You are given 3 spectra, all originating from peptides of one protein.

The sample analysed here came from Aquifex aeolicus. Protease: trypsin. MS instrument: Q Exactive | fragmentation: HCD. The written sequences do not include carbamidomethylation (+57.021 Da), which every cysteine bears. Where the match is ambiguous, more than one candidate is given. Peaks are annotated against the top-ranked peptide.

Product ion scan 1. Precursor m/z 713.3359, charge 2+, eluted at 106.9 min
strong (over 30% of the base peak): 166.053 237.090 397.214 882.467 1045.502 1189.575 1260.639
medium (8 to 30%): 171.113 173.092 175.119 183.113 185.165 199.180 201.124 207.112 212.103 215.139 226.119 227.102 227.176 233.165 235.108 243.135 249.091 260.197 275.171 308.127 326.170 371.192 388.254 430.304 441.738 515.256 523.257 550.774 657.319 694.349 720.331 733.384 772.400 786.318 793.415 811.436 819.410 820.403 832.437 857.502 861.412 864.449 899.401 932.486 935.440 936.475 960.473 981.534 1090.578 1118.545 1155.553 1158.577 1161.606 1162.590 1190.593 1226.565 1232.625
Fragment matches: 166.053: y_1 +M(ox); 237.090: y_2 +A; 308.127: y_3 +A; 657.319: b_5; 861.412: b_7 +FG; 960.473: b_8 +V; 1118.545: b_10 +SA; 1189.575: b_11 +A; 173.092: y_2-CH4SO; 515.256: b_9-H2O++; 550.774: b_10-H2O++; 932.486: a_8
Assignment: RLEEEFGVSAAAM(ox) (prob. 0.99)

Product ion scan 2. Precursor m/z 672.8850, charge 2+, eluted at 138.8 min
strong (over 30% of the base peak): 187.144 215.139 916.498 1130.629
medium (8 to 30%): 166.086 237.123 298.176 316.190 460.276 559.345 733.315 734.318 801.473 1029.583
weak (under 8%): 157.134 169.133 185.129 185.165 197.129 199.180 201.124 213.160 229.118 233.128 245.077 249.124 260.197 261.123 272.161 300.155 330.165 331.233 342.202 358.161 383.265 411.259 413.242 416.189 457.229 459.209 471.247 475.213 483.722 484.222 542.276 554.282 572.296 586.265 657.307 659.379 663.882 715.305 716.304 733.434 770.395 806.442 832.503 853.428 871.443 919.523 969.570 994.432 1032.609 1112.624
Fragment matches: 260.197: y_2 +IK; 331.233: y_3 +A; 460.276: y_4 +E; 559.345: y_5 +V; 801.473: y_7 +EI; 916.498: y_8 +D; 1029.583: y_9 +I; 1130.629: y_10 +T; 215.139: b_2 +TL; 316.190: b_3 +T; 1112.624: y_10-H2O; 197.129: b_2-H2O; 298.176: b_3-H2O; 411.259: b_4-H2O; 187.144: a_2; 663.882: prec-H2O++; 157.134: internal-AI-CO; 185.129: internal-AI; 185.165: internal-IV-CO; 201.124: internal-ID-CO; 213.160: internal-IV; 229.118: internal-ID; 245.077: internal-DE; 300.155: internal-VEA; 330.165: internal-TID; 342.202: internal-EIV; 358.161: internal-IDE; 413.242: internal-IVEA; 457.229: internal-DEIV; 459.209: internal-TIDE; 471.247: internal-IDEI
Assignment: TLTIDEIVEAIK (prob. 0.99)

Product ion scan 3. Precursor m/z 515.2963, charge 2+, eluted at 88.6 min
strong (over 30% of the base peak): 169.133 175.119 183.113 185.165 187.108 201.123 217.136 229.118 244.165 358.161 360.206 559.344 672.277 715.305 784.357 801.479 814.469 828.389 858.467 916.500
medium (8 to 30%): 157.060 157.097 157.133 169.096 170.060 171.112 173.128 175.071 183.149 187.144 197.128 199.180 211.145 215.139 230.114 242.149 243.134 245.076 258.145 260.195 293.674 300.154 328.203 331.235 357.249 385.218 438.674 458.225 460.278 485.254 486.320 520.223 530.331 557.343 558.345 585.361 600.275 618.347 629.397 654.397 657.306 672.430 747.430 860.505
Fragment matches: 260.195: y_2 +IK; 331.235: y_3 +A; 460.278: y_4 +E; 559.344: y_5 +V; 672.430: y_6 +I; 801.479: y_7 +E; 916.500: y_8 +D; 229.118: b_2 +ID; 358.161: b_3 +E; 328.203: y_6-NH3++; 201.123: a_2; 300.154: internal-VEA
Assignment: IDEIVEAIK (prob. 0.99)

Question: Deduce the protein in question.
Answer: Large ribosomal subunit protein bL12 (rplL, P0A466).

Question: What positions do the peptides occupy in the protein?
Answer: TLTIDEIVEAIK (3-14), IDEIVEAIK (6-14), RLEEEFGVSAAAM (27-39).

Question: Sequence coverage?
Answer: The coverage comes to 25 of 128 residues, or 20%.